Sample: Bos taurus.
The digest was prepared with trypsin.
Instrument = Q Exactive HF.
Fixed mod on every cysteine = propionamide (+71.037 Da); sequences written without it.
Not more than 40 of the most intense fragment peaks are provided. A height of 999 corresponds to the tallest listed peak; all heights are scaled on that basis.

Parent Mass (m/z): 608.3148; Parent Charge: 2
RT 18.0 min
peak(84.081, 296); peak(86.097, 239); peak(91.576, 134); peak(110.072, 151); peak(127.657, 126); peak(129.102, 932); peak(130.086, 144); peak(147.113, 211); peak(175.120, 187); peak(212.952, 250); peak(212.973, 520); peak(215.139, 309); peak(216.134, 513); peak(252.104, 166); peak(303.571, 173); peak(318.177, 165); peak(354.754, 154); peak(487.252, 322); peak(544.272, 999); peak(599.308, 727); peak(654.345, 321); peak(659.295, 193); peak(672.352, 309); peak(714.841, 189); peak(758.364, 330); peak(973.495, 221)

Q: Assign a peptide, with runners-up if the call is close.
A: ELSKVDPEGNK (0.99)

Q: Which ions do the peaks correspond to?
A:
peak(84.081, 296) Imm-K-17; peak(86.097, 239) Imm-L/I; peak(91.576, 134) n/a; peak(110.072, 151) n/a; peak(127.657, 126) n/a; peak(129.102, 932) y(1)-18; peak(130.086, 144) y(1)-17; peak(147.113, 211) y(1); peak(175.120, 187) n/a; peak(212.952, 250) n/a; peak(212.973, 520) n/a; peak(215.139, 309) a(2); peak(216.134, 513) internal-SK; peak(252.104, 166) n/a; peak(303.571, 173) n/a; peak(318.177, 165) y(3); peak(354.754, 154) n/a; peak(487.252, 322) y(9)^2+; peak(544.272, 999) y(5); peak(599.308, 727) precursor-18^2+; peak(654.345, 321) b(6)-18; peak(659.295, 193) y(6); peak(672.352, 309) b(6); peak(714.841, 189) n/a; peak(758.364, 330) y(7); peak(973.495, 221) y(9)

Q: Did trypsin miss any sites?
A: 1 missed, following K4.